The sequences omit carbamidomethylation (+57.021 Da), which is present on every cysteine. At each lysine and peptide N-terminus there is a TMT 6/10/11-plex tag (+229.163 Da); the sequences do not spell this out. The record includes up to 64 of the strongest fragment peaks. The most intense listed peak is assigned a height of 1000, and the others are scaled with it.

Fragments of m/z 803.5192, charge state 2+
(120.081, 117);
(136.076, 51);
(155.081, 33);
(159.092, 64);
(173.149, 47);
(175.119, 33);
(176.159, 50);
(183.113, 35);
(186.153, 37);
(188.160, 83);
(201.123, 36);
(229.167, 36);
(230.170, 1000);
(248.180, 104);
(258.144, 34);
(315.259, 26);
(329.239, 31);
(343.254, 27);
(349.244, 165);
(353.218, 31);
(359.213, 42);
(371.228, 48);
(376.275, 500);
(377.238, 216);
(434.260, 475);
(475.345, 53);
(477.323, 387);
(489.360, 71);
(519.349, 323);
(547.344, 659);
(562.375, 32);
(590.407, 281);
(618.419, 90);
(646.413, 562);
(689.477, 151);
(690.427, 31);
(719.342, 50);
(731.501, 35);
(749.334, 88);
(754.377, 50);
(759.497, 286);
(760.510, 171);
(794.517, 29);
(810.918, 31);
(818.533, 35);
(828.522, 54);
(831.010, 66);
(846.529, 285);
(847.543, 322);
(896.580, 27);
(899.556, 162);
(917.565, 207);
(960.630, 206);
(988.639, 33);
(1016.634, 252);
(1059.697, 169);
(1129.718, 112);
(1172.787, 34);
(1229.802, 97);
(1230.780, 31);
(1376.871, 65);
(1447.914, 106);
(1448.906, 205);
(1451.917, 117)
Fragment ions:
120.081  Imm-F
183.113  int. LS-H2O
201.123  int. LS
230.170  whole tag
258.144  int. SAV
349.244  a1
371.228  int. VLSA
376.275  y1
377.238  b1
434.260  b2
477.323  y2
519.349  a3
547.344  b3
590.407  y3
618.419  a4
646.413  b4
689.477  y4
731.501  a5
759.497  b5
760.510  y5
794.517  p-H2O 2+
818.533  a6
828.522  b6-H2O
846.529  b6
847.543  y6
899.556  b7-H2O
917.565  b7
960.630  y7
988.639  a8
1016.634  b8
1059.697  y8
1129.718  b9
1172.787  y9
1229.802  y10
First choice: FGIVLSAVITK
Assignment confidence: very strong
Modifications: only the fixed ones; Theoretical neutral mass: 1605.0271 Da; Precursor error: -2.0 ppm; Intensity explained: 82%; Bond coverage: 10 of 10; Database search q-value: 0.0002; Source protein: E3 ubiquitin-protein ligase RNF213 (RNF213, Q63HN8); Location: 1025-1035; Order not shown by the fragments: none

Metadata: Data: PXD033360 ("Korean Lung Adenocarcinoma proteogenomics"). The sample comes from Homo sapiens. The peptides result from digestion with trypsin. Instrument = Q Exactive; fragmentation = HCD.